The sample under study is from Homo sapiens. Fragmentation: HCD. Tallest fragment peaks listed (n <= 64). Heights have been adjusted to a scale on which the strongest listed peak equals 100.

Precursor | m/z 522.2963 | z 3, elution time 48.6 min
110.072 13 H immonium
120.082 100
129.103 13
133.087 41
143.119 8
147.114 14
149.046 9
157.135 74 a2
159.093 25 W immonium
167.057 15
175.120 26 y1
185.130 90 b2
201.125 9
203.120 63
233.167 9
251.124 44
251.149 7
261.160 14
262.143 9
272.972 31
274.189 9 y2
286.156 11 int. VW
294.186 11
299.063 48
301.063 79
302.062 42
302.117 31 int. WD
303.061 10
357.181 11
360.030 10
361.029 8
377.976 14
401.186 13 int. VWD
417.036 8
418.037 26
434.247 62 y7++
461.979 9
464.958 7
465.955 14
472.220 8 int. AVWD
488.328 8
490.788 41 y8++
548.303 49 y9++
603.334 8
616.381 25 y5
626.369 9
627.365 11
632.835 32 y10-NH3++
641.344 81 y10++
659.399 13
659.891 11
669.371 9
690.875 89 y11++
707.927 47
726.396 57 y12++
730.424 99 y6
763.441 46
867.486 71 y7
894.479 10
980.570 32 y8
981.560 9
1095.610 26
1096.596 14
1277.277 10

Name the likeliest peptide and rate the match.
IAVWDLHNQTLVR
P(correct): 0.99

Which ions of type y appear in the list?
y1, y2, y5, y6, y7, y8, y9, y10, y11 and y12.

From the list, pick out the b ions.
b2.

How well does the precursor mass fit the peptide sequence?
The m/z should be 522.2913 in theory, so the error is +9.5 ppm.

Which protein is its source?
Transducin-like enhancer protein 1 (TLE1, Q04724), residues 598 to 610; it is shared, with other genes numbering 2.